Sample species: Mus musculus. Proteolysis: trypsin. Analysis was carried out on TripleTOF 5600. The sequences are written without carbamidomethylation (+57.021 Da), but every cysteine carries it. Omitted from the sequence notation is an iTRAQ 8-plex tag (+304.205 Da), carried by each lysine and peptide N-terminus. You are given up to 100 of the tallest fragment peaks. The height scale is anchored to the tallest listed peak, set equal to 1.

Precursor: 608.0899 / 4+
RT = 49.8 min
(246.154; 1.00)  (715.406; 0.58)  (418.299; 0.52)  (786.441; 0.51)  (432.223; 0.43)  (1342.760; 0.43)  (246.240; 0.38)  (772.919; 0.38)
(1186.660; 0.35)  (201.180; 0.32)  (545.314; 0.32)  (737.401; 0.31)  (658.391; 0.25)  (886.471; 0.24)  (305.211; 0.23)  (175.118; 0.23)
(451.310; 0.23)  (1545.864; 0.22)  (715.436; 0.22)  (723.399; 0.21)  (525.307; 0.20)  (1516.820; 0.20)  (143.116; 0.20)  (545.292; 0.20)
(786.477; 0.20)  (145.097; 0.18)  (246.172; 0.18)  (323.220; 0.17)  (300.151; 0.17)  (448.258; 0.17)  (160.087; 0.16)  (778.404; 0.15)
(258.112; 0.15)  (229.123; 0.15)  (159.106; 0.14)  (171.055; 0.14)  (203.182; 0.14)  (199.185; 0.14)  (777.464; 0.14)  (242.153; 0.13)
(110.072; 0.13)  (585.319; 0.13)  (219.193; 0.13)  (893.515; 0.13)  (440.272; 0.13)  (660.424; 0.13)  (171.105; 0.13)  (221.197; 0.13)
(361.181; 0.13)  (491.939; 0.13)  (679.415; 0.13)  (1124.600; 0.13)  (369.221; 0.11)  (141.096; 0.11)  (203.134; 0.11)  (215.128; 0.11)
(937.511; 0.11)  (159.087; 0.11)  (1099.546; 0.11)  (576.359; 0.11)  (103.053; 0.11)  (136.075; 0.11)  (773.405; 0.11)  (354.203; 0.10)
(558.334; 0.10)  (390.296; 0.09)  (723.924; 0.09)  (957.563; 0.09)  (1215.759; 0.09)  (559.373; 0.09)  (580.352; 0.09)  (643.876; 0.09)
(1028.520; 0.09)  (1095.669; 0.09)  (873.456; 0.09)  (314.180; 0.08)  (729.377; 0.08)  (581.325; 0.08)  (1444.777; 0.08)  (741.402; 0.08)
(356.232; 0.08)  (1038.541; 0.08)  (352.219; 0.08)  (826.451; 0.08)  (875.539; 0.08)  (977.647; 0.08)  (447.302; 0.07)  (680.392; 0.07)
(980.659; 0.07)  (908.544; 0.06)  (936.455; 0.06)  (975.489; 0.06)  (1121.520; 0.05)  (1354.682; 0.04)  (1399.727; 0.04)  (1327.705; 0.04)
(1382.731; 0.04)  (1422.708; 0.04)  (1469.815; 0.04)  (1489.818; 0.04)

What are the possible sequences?
LFNVDRHVGMAVAGLLADAR (0.99)

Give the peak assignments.
y(2)	246.154
y(7)	715.406
b(1)	418.299
y(8)	786.441
y(4)	432.223
b(9)	1342.760
b(11)^2+	772.919
b(7)	1186.660
y(5)	545.314
b(10)^2+	737.401
y(6)	658.391
b(14)^2+	886.471
cleaved tag	305.211
y(1)	175.118
b(6)^2+	525.307
b(9)^3+	448.258
int. AVA	242.153
immonium H	110.072
b(7)-NH3^2+	585.319
b(5)	893.515
y(3)	361.181
b(10)^3+	491.939
b(3)	679.415
a(1)	390.296
y(16)^2+	826.451

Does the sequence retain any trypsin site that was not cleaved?
Yes: after R6 (1 in all).

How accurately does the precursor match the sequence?
The expected m/z is 608.0902, making the error -0.4 ppm.